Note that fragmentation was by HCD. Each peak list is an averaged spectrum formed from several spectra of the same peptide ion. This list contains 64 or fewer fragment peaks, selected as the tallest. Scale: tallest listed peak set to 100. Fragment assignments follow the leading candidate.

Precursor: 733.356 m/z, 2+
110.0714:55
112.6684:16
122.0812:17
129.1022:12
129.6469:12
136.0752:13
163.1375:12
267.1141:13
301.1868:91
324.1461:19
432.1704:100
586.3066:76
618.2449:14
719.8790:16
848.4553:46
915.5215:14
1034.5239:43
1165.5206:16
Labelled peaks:
ion	m/z
y3 +PGK	301.1868
y7	848.4553
y8 +W	1034.5239
y9++ +H	586.3066
b3 +YMH	432.1704
b4 +W	618.2449
b8	1165.5206
y1-H2O	129.1022
a2	267.1141
internal-HW	324.1461
imm(H)	110.0714
imm(Y)	136.0752
Suggested sequence: YMHWYQQKPGK (confidence 90%)
Molecular formula: C69H96N18O16S
Monoisotopic mass: 1464.6972 Da
Backbone bonds with an ion: 4 of 10